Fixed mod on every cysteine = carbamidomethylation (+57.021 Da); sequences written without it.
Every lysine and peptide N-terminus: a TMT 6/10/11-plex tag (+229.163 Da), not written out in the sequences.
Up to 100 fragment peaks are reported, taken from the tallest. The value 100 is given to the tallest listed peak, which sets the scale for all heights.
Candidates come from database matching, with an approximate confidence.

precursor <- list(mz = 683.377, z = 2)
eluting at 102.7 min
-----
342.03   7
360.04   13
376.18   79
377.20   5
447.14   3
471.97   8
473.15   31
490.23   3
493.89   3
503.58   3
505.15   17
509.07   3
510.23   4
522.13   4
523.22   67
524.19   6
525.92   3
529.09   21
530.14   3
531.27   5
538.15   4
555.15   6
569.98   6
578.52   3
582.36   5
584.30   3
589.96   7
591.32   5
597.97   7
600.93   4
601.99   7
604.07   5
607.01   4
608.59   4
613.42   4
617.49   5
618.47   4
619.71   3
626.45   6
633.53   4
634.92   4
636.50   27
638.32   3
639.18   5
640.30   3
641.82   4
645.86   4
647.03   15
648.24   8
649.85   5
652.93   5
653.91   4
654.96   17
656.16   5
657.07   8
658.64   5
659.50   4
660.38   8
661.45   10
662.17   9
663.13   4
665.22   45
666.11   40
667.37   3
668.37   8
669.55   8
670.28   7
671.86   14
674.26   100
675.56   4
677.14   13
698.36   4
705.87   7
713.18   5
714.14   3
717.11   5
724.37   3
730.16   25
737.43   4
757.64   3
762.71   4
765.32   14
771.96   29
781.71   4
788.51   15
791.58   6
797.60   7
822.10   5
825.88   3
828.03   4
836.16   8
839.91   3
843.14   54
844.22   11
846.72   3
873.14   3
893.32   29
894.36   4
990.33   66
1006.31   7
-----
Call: ENQELM[+15.9949]K (0.90)
Formula: C52[13C]8H102N12[15N]2O19S; Intensity explained: 40%; Bonds covered: 5 of 6; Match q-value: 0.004; Precursor neutral mass: 1364.739 Da; Order taken from the database: E1-N2
Fragment assignments:
* 376.18 = y1
* 523.22 = y2
* 765.32 = y4
* 893.32 = y5
* 473.15 = b2
* 730.16 = b4
* 990.33 = b6
* 505.15 = y2-H2O
* 713.18 = b4-NH3
* 674.26 = prec-H2O 2+
* 377.20 = y1 isotope
* 524.19 = y2 isotope
* 894.36 = y5 isotope

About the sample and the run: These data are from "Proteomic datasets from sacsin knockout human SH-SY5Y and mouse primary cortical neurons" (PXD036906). The sample was obtained from Mus musculus. The digestion used trypsin. The peptide ions were fragmented by CID. Fragment m/z values are accurate only to about 0.5.